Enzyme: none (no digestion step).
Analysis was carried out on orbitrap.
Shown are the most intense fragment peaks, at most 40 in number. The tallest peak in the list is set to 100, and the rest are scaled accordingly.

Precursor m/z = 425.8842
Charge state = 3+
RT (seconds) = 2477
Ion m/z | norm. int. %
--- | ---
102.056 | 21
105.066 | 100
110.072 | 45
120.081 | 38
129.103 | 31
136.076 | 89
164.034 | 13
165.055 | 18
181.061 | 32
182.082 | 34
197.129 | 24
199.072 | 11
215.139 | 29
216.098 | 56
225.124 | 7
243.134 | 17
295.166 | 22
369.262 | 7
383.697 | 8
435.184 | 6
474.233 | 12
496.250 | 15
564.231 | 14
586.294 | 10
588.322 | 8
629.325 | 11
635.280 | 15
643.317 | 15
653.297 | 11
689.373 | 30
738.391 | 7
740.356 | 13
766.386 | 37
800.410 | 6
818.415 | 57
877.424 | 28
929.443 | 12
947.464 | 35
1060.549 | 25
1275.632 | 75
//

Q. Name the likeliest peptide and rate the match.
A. {"SQLEETRHLY": 0.99}

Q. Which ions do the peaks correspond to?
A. Imm-Y (136.076); parent (1275.632); y6 (818.415); b2 (216.098); Imm-H (110.072); y7 (947.464); y1 (182.082); y5 (689.373); internal LE-CO (215.139); y8 (1060.549); y2 (295.166); Imm-E (102.056); internal LE (243.134); y7-H2O (929.443); y7++ (474.233); b2-NH3 (199.072); y9-NH3++ (586.294); y4 (588.322); internal LE-H2O (225.124); y6-H2O (800.410)

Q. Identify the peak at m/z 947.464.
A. The peak at m/z 947.464 is the ion y7, which here means the last 7 residues (EETRHLY), charge 1+.

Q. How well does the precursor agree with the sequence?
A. The theoretical m/z is 425.8824, which gives an error of +4.1 ppm.